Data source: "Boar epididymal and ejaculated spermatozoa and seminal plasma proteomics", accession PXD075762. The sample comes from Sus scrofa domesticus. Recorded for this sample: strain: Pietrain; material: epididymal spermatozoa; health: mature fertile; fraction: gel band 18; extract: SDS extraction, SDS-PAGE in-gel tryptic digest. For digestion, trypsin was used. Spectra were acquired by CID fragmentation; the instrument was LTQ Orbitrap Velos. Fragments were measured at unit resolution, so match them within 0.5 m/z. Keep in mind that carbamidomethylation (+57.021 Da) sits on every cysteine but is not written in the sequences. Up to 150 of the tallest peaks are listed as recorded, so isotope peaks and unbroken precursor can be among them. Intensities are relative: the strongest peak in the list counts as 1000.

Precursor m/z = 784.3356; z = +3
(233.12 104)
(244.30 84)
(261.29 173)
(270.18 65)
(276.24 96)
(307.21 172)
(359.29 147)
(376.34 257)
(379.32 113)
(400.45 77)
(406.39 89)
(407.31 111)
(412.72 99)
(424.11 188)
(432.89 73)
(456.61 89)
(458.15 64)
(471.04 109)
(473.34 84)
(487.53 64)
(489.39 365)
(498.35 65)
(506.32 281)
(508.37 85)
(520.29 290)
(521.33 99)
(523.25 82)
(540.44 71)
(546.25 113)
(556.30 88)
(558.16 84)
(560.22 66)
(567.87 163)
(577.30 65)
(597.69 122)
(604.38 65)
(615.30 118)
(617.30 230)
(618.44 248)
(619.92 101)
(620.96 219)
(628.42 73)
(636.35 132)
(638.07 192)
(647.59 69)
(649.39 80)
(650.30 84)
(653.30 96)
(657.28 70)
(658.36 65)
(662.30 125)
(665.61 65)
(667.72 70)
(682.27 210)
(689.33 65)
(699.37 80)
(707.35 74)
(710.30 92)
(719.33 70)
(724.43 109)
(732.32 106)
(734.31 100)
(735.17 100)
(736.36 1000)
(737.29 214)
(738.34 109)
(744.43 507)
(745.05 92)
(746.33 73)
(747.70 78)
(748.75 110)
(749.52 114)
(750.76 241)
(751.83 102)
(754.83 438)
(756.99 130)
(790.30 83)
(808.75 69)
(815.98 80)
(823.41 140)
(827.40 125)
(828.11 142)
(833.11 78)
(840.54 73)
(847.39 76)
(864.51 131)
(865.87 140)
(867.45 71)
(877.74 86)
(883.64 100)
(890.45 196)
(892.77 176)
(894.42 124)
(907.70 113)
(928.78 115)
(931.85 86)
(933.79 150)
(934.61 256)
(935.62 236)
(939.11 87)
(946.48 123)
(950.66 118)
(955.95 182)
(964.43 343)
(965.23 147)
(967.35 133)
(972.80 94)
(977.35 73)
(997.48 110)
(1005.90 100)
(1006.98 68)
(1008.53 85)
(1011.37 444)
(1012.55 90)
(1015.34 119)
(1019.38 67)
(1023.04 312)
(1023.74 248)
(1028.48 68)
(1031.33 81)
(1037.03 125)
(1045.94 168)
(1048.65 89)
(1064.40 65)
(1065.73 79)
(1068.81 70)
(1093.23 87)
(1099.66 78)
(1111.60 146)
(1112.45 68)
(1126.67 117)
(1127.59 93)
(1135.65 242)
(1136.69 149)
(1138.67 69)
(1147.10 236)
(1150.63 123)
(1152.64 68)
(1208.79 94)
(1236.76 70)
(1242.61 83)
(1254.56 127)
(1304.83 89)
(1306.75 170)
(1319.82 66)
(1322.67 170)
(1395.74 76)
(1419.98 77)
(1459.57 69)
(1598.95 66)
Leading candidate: FIYGGCQGNNNN[Deamidated]FQSENVCK, 0.65; else FIYGGCQGNNN[Deamidated]NFQSENVCK, 0.20
Fragment ions (best match):
- 233.12: a2
- 261.29: b2
- 307.21: y2
- 424.11: b3
- 432.89: y7 2+
- 520.29: y4
- 521.33: y4 M+1
- 556.30: b10 2+
- 604.38: b11-H2O 2+
- 620.96: y10 2+
- 649.39: y5
- 719.33: y6-NH3
- 736.36: y6
- 737.29: y6 M+1
- 744.43: b13 2+
- 827.40: y14 2+
- 847.39: y7-NH3
- 864.51: y7
- 964.43: y17 2+
- 997.48: b9
- 1011.37: y8
- 1012.55: y8 M+1
- 1023.04: b18 2+
- 1045.94: y18 2+